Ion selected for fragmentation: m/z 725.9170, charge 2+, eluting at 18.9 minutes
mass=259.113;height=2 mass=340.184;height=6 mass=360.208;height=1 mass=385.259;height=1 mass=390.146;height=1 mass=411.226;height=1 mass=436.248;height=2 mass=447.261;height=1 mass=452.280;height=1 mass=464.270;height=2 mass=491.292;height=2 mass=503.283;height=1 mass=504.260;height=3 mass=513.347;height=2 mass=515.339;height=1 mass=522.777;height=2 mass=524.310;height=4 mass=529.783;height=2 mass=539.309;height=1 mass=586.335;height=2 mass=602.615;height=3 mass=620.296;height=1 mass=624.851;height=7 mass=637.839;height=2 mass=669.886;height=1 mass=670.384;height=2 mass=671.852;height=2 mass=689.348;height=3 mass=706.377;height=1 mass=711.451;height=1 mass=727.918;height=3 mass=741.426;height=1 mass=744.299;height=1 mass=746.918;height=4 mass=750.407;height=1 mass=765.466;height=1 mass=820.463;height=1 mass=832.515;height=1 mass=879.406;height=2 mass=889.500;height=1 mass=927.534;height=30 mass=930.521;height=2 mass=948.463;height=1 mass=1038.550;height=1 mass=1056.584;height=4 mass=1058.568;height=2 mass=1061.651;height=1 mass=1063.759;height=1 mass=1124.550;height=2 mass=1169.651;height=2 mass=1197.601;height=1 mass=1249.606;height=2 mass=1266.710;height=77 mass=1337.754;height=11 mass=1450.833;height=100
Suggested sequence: LAPLEPDTTKPLR (prob. 0.99)
Formula: C65H111N17O20; Calculated monoisotopic mass: 1449.8191 Da; Matched intensity: 77%; Bonds covered: 7 of 12; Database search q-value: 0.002
Fragment matches: y3 385.259, int(APLE) 411.226, y8++ 464.270, y4 513.347, b5 524.310, y11-H2O++ 624.851, y8 927.534, y9-H2O 1038.550, y9 1056.584, y10 1169.651, y11 1266.710, y12 1337.754, prec 1450.833

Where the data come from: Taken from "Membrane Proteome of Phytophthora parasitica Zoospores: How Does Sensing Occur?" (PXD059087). The origin of the sample is Phytophthora nicotianae. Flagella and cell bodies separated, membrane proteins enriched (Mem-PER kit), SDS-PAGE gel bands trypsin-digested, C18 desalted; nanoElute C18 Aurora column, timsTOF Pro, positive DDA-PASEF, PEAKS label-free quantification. The sample: material: zoospore flagella membrane fraction; time: zoospore stage; medium: V8 liquid medium, then 2% water agar for 7 days, zoospores released in water; extract: membrane-enriched (Mem-PER), SDS-PAGE gel band in-gel tryptic digest. The proteins underwent trypsin digestion. MS/MS acquired on timsTOF Pro.